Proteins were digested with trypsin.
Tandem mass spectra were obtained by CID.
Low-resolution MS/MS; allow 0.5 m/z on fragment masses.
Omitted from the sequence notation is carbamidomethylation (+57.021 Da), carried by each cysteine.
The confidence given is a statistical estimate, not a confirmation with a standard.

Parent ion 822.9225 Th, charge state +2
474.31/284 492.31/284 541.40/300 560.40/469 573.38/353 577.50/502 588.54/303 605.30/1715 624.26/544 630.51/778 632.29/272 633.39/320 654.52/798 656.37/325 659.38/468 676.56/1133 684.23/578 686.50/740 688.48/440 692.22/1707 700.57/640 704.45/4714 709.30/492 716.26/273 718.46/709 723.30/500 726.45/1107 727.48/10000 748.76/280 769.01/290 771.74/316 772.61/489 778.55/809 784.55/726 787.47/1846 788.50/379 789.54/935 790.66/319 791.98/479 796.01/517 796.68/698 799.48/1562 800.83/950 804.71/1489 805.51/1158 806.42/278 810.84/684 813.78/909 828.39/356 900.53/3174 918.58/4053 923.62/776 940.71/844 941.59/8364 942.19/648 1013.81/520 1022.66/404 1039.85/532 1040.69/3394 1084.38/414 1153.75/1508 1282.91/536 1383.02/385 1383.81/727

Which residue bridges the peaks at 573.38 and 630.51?
The spacing comes out at 57.13. That corresponds to glycine (G), residue mass 57.02.

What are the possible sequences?
- AYGAELVLTPGSEAMK[Label:13C(6)15N(2)]	near certain

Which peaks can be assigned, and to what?
y5 = 573.38; y6 = 630.51; y7 = 727.48; y9 = 941.59; y10 = 1040.69; y11 = 1153.75; y12 = 1282.91; y15²⁺ = 787.47; b5 = 492.31; b6 = 605.30; b7 = 704.45; b9 = 918.58; y9-H2O = 923.62; y10-H2O = 1022.66; y15-H2O²⁺ = 778.55; b5-H2O = 474.31; b7-H2O = 686.50; b8-H2O = 799.48; b9-H2O = 900.53; a7 = 676.56; a8 = 789.54; p-H2O²⁺ = 813.78